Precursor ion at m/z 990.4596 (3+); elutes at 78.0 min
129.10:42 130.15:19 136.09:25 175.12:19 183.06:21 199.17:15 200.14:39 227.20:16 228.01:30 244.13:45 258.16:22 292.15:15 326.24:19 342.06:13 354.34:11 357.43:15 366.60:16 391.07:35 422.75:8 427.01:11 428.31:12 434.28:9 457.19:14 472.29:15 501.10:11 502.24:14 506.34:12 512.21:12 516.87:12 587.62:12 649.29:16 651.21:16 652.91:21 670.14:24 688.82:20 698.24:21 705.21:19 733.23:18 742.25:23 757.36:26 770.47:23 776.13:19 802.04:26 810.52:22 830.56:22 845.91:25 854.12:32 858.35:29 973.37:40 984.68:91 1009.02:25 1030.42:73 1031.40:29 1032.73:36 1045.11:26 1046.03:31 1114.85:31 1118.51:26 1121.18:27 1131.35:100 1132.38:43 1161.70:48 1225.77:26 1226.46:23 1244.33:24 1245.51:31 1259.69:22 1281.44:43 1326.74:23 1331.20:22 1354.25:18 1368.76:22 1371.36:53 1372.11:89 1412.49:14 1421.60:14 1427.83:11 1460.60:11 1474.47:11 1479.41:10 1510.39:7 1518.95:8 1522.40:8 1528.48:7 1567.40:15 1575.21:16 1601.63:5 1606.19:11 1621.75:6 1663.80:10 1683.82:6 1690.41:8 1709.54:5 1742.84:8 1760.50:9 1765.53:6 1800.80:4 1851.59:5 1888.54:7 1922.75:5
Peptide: QVYQQEYGRELEDSITGDTSGYFQR - 0.99
Chemical formula: C128H189N35O47; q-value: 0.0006; Observed mass: 2968.357 Da; Order not shown by the fragments: Y7-E10, E12-I15, G21-Q24
Fragment assignments:
| m/z | ion |
|---|---|
| 1131.35 | y10 |
| 984.68 | parent-H2O³⁺ |
| 1372.11 | y23²⁺ |
| 1030.42 | y9 |
| 1161.70 | y20²⁺ |
| 1132.38 | y10 isotope |
| 1281.44 | b10 |
| 973.37 | y8 |
| 200.14 | a2 |
| 391.07 | b3 |
| 228.01 | b2 |
| 1031.40 | y9 isotope |
| 858.35 | y7 |
| 757.36 | y6 |
| 136.09 | immonium Y |
| 670.14 | y5 |
| 1226.46 | y11-H2O or y21²⁺ |
| 698.24 | b11²⁺ |
| 776.13 | b6 |
| 175.12 | y1 |
| 1421.60 | y24²⁺ |
| 502.24 | b4-NH3 |
| 501.10 | b4-H2O |
| 1621.75 | b13-NH3 |
| 1922.75 | b16-NH3 |
| 1800.80 | y16-NH3 |

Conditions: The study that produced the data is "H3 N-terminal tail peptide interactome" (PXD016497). Species: Xenopus laevis. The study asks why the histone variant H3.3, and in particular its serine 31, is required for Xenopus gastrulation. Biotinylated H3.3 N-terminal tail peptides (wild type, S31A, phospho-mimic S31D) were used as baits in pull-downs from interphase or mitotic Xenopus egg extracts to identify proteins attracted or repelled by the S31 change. Sample details: material: egg extract; extract: biotinylated H3.3 N-terminal tail peptide pull-down, streptavidin beads. Peptides were produced with trypsin as the protease. Mass spectrometer Orbitrap Fusion, fragmentation HCD. MS2 resolution: low (0.5 m/z tolerance).